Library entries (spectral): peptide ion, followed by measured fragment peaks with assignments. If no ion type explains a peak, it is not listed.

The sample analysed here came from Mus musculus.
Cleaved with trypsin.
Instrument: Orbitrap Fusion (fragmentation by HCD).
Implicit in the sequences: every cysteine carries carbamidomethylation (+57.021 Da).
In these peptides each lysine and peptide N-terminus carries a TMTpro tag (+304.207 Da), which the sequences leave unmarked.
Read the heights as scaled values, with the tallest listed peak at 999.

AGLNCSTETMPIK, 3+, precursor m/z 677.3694
104.053	47	imm M
305.215	83	tag ion
314.136	93	internal-TET-H2O
331.234	150	y3 2+
332.148	42	internal-TET
376.254	59	b1
433.275	158	b2
451.322	763	y1
511.795	47	y6 2+
518.365	57	a3
546.359	236	b3
564.406	201	y2
660.402	335	b4
661.459	999	y3
792.506	86	y4
820.435	189	b5
889.457	70	b6-H2O
907.464	145	b6
1022.585	110	y6
1137.555	69	b8
1220.594	104	b9-H2O
1238.608	55	b9
Posterior probability: 99%

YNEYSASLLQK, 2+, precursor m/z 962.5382
305.215	431	tag ion
440.284	152	a1
451.322	999	y1
468.277	125	b1
562.355	121	y2-NH3
579.381	219	y2
692.468	134	y3
711.367	194	b3
874.425	187	b4
1101.511	123	b7-H2O
1119.524	219	b7
1232.614	137	b8
Posterior probability: 99%

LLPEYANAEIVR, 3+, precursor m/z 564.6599
102.055	39	imm E
136.076	779	imm Y
158.093	35	y1-NH3
175.119	160	y1
186.087	77	internal-AN
199.108	125	internal-PE-CO
201.087	37	internal-AE
207.113	54	internal-YA-CO
227.103	162	internal-PE
235.108	41	internal-YA
257.161	67	y2-NH3
274.187	62	y2
305.215	126	tag ion
315.132	39	internal-NAE
370.247	38	y3-NH3
386.167	33	internal-ANAE
387.272	147	y3
390.305	134	a1
418.299	578	b1
499.291	33	y4-NH3
503.390	56	a2
516.315	146	y4
531.385	999	b2
587.352	228	y5
684.369	75	y6-NH3
701.396	374	y6
729.485	79	a4
755.405	84	y7-NH3
757.480	703	b4
772.433	391	y7
918.468	70	y8-NH3
920.543	41	b5
935.497	317	y8
1046.530	58	y9-H2O
1064.539	105	y9
1144.563	27	y10-NH3
1161.595	46	y10
Posterior probability: 99%